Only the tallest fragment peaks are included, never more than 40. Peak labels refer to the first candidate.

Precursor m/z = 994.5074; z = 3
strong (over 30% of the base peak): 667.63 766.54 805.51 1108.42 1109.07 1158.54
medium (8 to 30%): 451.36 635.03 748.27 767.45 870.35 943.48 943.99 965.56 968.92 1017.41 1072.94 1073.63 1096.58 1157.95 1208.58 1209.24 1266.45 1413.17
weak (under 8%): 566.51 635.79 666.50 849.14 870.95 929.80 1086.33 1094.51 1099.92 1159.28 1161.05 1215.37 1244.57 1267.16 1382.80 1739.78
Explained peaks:
451.36	y1 +K[TMTpro]
566.51	y2 +D
667.63	y3 +T
766.54	y4 +V
965.56	y6 +QA
1096.58	y7 +M
635.03	b8(2+)
748.27	b10(2+) +LL
805.51	b11(2+) +D
870.35	b12(2+) +E
943.48	b13(2+) +F
1072.94	b15(2+) +MQ
1108.42	b16(2+) +A
1158.54	b17(2+) +V
1208.58	b18(2+) +T
1266.45	b19(2+) +D
767.45	y4 M+1
Plausible peptides:
- [TMTpro]-VRGEEYDDLLDEFMQAVTDK[TMTpro] (high)
Modified residues: a TMTpro tag on the N-terminus and a TMTpro tag on K20
Formula: C118[13C]14H207N27[15N]4O44S
Matched intensity: 65%
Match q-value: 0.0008
From protein: NADP-dependent malic enzyme, mitochondrial (Me3, Q8BMF3)
Location: 251-270
Organism: Mus musculus
Observed mass: 2980.500 Da

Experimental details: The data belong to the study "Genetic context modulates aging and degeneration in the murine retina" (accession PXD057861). The sample was prepared from Mus musculus. Sample conditions: material: retina; mixed conditions: nine mouse strains at 4, 12 and 18 months, both sexes, plus pooled carrier channel. Protease for the digest: trypsin. Instrument used: Orbitrap Eclipse. Fragmentation used: CID. Fragment tolerance: 0.5 m/z.